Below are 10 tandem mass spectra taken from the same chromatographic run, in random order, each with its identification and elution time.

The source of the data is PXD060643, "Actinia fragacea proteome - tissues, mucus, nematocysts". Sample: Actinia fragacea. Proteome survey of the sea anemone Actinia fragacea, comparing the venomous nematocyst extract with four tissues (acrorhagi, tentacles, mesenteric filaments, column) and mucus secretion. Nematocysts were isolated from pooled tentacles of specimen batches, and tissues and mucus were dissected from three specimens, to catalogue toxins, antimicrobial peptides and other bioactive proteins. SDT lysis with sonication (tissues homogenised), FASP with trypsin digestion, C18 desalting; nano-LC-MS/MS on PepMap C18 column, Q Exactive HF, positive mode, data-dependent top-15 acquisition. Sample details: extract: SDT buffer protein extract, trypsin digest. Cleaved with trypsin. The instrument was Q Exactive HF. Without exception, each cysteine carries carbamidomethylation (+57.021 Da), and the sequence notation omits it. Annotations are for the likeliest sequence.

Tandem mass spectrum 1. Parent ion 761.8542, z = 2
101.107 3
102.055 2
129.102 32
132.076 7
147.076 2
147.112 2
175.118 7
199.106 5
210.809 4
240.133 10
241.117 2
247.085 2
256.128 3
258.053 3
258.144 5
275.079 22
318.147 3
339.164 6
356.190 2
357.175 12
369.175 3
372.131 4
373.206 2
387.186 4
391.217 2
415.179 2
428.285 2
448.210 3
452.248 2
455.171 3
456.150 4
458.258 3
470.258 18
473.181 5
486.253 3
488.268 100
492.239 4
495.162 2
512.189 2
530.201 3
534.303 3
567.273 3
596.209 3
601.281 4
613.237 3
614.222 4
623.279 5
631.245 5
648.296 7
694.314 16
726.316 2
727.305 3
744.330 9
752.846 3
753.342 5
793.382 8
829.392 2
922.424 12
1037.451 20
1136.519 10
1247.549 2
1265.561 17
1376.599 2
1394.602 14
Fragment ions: 175.118 [y1 +R] | 492.239 [y4 +STE] | 623.279 [y5 +M] | 694.314 [y6 +A] | 793.382 [y7 +V] | 922.424 [y8 +E] | 1037.451 [y9 +D] | 1136.519 [y10 +V] | 1265.561 [y11 +E] | 1394.602 [y12 +E] | 258.144 [b2 +KE] | 387.186 [b3 +E] | 486.253 [b4 +V] | 601.281 [b5 +D] | 829.392 [b7 +EV] | 1247.549 [y11-H2O] | 1376.599 [y12-H2O] | 240.133 [b2-H2O] | 241.117 [b2-NH3] | 369.175 [b3-H2O] | 101.107 [a1] | 458.258 [a4] | 752.846 [parent-H2O^2+] | 753.342 [parent-NH3^2+] | 415.179 [DEVA internal] | 102.055 [E immonium]
Peptide matches:
1. KEEVDEVAMSTER (near certain, 99%)
Retention time: 21.1 min

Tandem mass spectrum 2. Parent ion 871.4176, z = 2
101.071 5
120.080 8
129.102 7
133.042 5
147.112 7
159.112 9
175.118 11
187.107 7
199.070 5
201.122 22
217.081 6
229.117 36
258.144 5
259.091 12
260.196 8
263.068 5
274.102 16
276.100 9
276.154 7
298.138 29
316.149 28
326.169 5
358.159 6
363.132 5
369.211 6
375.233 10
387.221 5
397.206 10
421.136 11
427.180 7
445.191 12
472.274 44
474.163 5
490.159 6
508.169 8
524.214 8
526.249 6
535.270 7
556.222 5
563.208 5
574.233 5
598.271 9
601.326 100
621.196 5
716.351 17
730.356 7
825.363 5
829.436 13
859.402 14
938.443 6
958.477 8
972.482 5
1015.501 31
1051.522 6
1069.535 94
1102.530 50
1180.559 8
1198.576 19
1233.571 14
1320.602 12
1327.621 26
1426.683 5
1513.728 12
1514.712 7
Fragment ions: 147.112 [y1 +K] | 276.154 [y2 +E] | 472.274 [y4 +PV] | 730.356 [y6 +EE] | 859.402 [y7 +E] | 972.482 [y8 +I] | 1069.535 [y9 +P] | 535.270 [y9^2+] | 1198.576 [y10 +E] | 1327.621 [y11 +E] | 1426.683 [y12 +V] | 1513.728 [y13 +S] | 229.117 [b2 +VE] | 316.149 [b3 +S] | 129.102 [y1-H2O] | 258.144 [y2-H2O] | 1051.522 [y9-H2O] | 1180.559 [y10-H2O] | 298.138 [b3-H2O] | 397.206 [b4-H2O] | 526.249 [b5-H2O] | 201.122 [a2] | 159.112 [SV-CO internal] | 187.107 [SV internal] | 199.070 [ES-H2O internal] | 217.081 [ES internal] | 259.091 [EE internal] | 326.169 [EPV internal] | 358.159 [VEE internal] | 445.191 [ESVE internal] | 598.271 [PIEEE internal]
Peptide matches:
1. VESVEEPIEEEPVEK (very likely, 90%)
Retention time: 35.5 min

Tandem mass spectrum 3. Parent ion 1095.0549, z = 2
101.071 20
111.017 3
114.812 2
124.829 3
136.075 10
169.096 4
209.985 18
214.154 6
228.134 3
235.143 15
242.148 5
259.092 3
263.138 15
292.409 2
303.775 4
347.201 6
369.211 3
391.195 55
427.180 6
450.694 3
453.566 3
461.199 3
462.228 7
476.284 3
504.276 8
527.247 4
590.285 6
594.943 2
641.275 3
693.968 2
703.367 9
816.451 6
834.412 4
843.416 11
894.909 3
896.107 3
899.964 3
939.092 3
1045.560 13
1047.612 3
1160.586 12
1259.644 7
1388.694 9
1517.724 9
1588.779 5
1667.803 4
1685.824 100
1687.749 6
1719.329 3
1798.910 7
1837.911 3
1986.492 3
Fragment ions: 347.201 [y3 +ATR] | 462.228 [y4 +D] | 590.285 [y5 +Q] | 703.367 [y6 +L] | 816.451 [y7 +L] | 1045.560 [y9 +TQ] | 1160.586 [y10 +D] | 1259.644 [y11 +V] | 1388.694 [y12 +E] | 1517.724 [y13 +E] | 1588.779 [y14 +A] | 1685.824 [y15 +P] | 843.416 [y15^2+] | 1798.910 [y16 +L] | 899.964 [y16^2+] | 263.138 [b2 +YV] | 391.195 [b3 +Q] | 504.276 [b4 +L] | 1667.803 [y15-H2O] | 834.412 [y15-H2O^2+] | 235.143 [a2] | 476.284 [a4] | 169.096 [PA internal] | 214.154 [QL-CO internal] | 228.134 [VQ internal] | 242.148 [QL internal] | 259.092 [EE internal] | 427.180 [PAEE internal] | 641.275 [PAEEVD internal] | 101.071 [Q immonium] | 136.075 [Y immonium]
Peptide matches:
1. YVQLPAEEVDTQLLQDATR (near certain, 99%)
Retention time: 67.6 min

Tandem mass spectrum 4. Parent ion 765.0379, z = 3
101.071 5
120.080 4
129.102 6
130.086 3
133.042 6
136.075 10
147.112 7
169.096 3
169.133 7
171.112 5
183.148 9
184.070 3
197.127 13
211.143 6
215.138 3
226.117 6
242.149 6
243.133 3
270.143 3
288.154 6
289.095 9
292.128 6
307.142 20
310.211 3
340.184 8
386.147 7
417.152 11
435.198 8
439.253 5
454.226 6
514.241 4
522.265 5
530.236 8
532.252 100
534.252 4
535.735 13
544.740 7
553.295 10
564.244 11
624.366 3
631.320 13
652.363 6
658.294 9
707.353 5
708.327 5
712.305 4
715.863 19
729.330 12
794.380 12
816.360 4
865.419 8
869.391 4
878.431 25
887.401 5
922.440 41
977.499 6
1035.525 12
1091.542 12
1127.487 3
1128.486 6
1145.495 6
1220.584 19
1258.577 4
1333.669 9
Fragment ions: 147.112 [y1 +K] | 307.142 [y2 +C] | 435.198 [y3 +Q] | 532.252 [y4 +P] | 631.320 [y5 +V] | 794.380 [y6 +Y] | 865.419 [y7 +A] | 922.440 [y8 +G] | 1035.525 [y9 +I] | 289.095 [b2 +CQ] | 417.152 [b3 +Q] | 530.236 [b4 +L] | 658.294 [b5 +Q] | 729.330 [b6 +A] | 816.360 [b7 +S] | 887.401 [b8 +A] | 1145.495 [b11 +NSG] | 1258.577 [b12 +L] | 129.102 [y1-H2O] | 130.086 [y1-NH3] | 514.241 [y4-H2O] | 712.305 [b6-NH3] | 869.391 [b8-H2O] | 1127.487 [b11-H2O] | 133.042 [a1] | 169.133 [VP-CO internal] | 171.112 [GL internal] | 197.127 [VP internal] | 226.117 [PQ internal] | 242.149 [QL internal] | 292.128 [GAY internal] | 386.147 [PQC internal] | 101.071 [Q immonium] | 136.075 [Y immonium]
Peptide matches:
1. CQQLQASANSGLIGAYVPQCK (near certain, 99%)
Retention time: 50.8 min

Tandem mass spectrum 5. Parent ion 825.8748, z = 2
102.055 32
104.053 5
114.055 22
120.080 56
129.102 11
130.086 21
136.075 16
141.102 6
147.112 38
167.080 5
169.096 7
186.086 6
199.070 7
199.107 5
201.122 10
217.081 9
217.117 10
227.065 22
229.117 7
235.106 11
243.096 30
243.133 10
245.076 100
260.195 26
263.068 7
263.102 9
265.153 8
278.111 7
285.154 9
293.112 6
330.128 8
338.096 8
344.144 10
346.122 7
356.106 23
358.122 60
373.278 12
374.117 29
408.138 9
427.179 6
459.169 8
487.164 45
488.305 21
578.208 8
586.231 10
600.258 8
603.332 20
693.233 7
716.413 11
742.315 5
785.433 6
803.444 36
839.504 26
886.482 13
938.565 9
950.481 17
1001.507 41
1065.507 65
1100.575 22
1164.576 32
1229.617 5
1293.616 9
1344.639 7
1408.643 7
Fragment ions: 147.112 [y1 +K] | 260.195 [y2 +I] | 373.278 [y3 +I] | 488.305 [y4 +D] | 603.332 [y5 +D] | 716.413 [y6 +L] | 803.444 [y7 +S] | 950.481 [y8 +M[Oxidation]] | 1065.507 [y9 +D] | 1164.576 [y10 +V] | 1293.616 [y11 +E] | 1408.643 [y12 +D] | 114.055 [b1 +[Acetyl]-A] | 243.096 [b2 +E] | 358.122 [b3 +D] | 487.164 [b4 +E] | 586.231 [b5 +V] | 129.102 [y1-H2O] | 130.086 [y1-NH3] | 785.433 [y7-H2O] | 886.482 [y8-CH4SO] | 1001.507 [y9-CH4SO] | 1100.575 [y10-CH4SO] | 1229.617 [y11-CH4SO] | 1344.639 [y12-CH4SO] | 330.128 [a3] | 459.169 [a4] | 201.122 [SL internal] | 217.081 [ED-CO internal] | 227.065 [ED-H2O internal] | 229.117 [EV internal] | 245.076 [ED internal] | 263.068 [DM[Oxidation] internal] | 344.144 [DEV internal] | 356.106 [EDE-H2O internal] | 374.117 [EDE internal] | 102.055 [E immonium] | 104.053 [M immonium]
Peptide matches:
1. [Acetyl]-AEDEVDM[Oxidation]SLDDIIK (near certain, 99%)
Retention time: 74.5 min

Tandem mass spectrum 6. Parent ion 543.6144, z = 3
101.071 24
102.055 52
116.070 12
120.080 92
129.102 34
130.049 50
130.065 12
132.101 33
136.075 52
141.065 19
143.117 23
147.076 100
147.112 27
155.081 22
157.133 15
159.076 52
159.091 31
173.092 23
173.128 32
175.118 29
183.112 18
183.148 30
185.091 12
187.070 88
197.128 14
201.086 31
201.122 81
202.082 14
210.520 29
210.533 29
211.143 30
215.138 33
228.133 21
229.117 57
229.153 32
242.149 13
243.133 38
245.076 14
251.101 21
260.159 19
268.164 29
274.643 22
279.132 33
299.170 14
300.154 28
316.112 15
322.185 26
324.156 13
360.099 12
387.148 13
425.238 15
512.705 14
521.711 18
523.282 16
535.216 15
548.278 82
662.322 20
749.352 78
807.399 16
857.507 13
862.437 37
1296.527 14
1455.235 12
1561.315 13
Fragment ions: 175.118 [y1 +R] | 322.185 [y2 +F] | 548.278 [y4 +PE] | 274.643 [y4^2+] | 662.322 [y5 +N] | 749.352 [y6 +S] | 862.437 [y7 +L] | 187.070 [b2 +GE] | 316.112 [b3 +E] | 387.148 [b4 +A] | 159.076 [a2] | 242.149 [ALG internal] | 268.164 [LGP internal] | 102.055 [E immonium] | 120.080 [F immonium]
Peptide matches:
1. GEEALGPLLSNPEFR (near certain, 99%)
Retention time: 60.8 min

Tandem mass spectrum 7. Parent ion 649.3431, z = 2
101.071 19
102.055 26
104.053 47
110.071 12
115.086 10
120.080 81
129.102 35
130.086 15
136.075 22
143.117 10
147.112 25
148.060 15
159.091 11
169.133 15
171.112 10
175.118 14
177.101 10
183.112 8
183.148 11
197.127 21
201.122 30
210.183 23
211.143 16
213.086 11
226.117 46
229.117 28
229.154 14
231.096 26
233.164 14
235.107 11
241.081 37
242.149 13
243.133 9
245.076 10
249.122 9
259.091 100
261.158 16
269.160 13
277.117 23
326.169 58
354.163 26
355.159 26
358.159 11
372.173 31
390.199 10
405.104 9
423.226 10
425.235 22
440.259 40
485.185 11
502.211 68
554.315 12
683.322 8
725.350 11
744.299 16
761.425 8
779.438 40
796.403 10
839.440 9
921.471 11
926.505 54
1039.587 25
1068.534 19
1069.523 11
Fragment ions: 175.118 [y1 +R] | 440.259 [y4 +PAP] | 779.438 [y7 +EPL] | 926.505 [y8 +F] | 1039.587 [y9 +L] | 259.091 [b2 +EE] | 372.173 [b3 +L] | 761.425 [y7-H2O] | 241.081 [b2-H2O] | 354.163 [b3-H2O] | 102.055 [a1] | 231.096 [a2] | 390.199 [ELF internal] | 120.080 [F immonium]
Peptide matches:
1. EELFEPLPAPR (near certain, 99%)
Retention time: 52.7 min

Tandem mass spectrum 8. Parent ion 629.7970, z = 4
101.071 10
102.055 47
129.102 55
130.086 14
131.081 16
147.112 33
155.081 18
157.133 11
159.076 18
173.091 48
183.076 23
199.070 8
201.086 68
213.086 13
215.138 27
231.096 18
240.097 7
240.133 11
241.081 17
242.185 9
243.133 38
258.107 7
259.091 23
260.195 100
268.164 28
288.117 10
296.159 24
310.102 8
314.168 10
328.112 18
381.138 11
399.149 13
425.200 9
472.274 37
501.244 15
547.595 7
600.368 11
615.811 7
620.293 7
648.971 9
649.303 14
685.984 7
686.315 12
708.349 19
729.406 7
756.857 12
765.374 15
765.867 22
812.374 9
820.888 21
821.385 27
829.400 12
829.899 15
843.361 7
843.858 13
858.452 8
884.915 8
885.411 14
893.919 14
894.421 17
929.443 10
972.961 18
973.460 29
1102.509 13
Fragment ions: 147.112 [y1 +K] | 260.195 [y2 +L] | 472.274 [y4 +PD] | 600.368 [y5 +K] | 729.406 [y6 +E] | 858.452 [y7 +E] | 1102.509 [y9 +ED] | 615.811 [y10^2+ +K] | 708.349 [y12^2+ +GQ] | 765.374 [y13^2+ +N] | 829.400 [y14^2+ +Q] | 893.919 [y15^2+ +E] | 929.443 [y16^2+ +A] | 972.961 [y17^2+ +S] | 648.971 [y17^3+] | 201.086 [b2 +EA] | 314.168 [b3 +I] | 129.102 [y1-H2O] | 130.086 [y1-NH3] | 242.185 [y2-H2O] | 756.857 [y13-NH3^2+] | 820.888 [y14-NH3^2+] | 884.915 [y15-H2O^2+] | 885.411 [y15-NH3^2+] | 183.076 [b2-H2O] | 296.159 [b3-H2O] | 425.200 [b4-H2O] | 102.055 [a1] | 173.091 [a2] | 131.081 [SA-CO internal] | 159.076 [SA internal] | 213.086 [PD internal] | 215.138 [IE-CO internal] | 231.096 [EE-CO internal] | 240.097 [EQ-H2O internal] | 241.081 [EE-H2O internal] | 243.133 [IE internal] | 258.107 [EQ internal] | 259.091 [EE internal] | 288.117 [ESA internal] | 101.071 [Q immonium] | 649.303 [y17^3+ isotope] | 821.385 [y14-NH3^2+ isotope] | 829.899 [y14^2+ isotope] | 894.421 [y15^2+ isotope] | 973.460 [y17^2+ isotope]
Peptide matches:
1. EAIEESAEQNGQKEDEEKPDLK (near certain, 99%)
Retention time: 22.2 min

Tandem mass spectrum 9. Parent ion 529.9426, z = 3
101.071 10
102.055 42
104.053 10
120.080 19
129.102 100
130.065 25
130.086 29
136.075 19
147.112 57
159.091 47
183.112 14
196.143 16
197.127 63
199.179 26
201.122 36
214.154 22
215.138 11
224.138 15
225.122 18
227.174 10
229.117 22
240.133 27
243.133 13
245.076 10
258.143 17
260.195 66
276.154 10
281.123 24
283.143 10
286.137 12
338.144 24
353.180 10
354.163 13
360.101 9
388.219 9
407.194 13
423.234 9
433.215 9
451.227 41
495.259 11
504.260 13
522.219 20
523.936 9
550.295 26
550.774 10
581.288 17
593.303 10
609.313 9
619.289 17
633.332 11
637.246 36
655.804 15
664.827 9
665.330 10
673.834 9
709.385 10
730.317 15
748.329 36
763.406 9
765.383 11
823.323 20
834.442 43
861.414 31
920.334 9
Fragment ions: 147.112 [y1 +K] | 260.195 [y2 +L] | 504.260 [y4 +ED] | 619.289 [y5 +D] | 748.329 [y6 +E] | 861.414 [y7 +I] | 495.259 [y8^2+ +K] | 609.313 [y10^2+ +VE] | 673.834 [y11^2+ +E] | 129.102 [y1-H2O] | 130.086 [y1-NH3] | 730.317 [y6-H2O] | 550.774 [y9-H2O^2+] | 664.827 [y11-H2O^2+] | 224.138 [b2-H2O] | 225.122 [b2-NH3] | 353.180 [b3-H2O] | 354.163 [b3-NH3] | 581.288 [b5-H2O] | 709.385 [b6-H2O] | 655.804 [b11-H2O^2+] | 101.071 [a1] | 214.154 [a2] | 523.936 [parent-H2O^3+] | 360.101 [DED internal] | 102.055 [E immonium] | 665.330 [y11-H2O^2+ isotope]
Peptide matches:
1. QLEVEKIEDEDLK (near certain, 99%)
Retention time: 37.4 min

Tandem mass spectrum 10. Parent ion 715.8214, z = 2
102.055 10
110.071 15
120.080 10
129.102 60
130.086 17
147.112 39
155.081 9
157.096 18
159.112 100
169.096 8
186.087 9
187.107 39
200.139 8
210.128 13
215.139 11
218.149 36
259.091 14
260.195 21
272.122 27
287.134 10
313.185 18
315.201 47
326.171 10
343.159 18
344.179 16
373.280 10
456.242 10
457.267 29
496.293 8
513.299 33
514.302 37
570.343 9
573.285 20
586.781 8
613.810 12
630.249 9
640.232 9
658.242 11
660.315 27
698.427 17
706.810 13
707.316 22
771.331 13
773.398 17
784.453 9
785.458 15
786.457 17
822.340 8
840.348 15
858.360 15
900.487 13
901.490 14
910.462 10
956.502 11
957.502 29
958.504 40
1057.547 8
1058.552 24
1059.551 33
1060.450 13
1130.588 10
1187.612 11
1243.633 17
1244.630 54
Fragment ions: 147.112 [y1 +K] | 218.149 [y2 +A] | 573.285 [y5 +PEE] | 660.315 [y6 +S] | 773.398 [y7 +L] | 910.462 [y8 +H] | 586.781 [y10^2+ +FD] | 259.091 [b2 +EE] | 658.242 [b5 +FDH] | 771.331 [b6 +L] | 858.360 [b7 +S] | 129.102 [y1-H2O] | 130.086 [y1-NH3] | 200.139 [y2-H2O] | 640.232 [b5-H2O] | 840.348 [b7-H2O] | 102.055 [a1] | 630.249 [a5] | 706.810 [parent-H2O^2+] | 707.316 [parent-NH3^2+] | 110.071 [H immonium] | 120.080 [F immonium]
Peptide matches:
1. EEFDHLSPEEAK (very likely, 90%)
Retention time: 26.7 min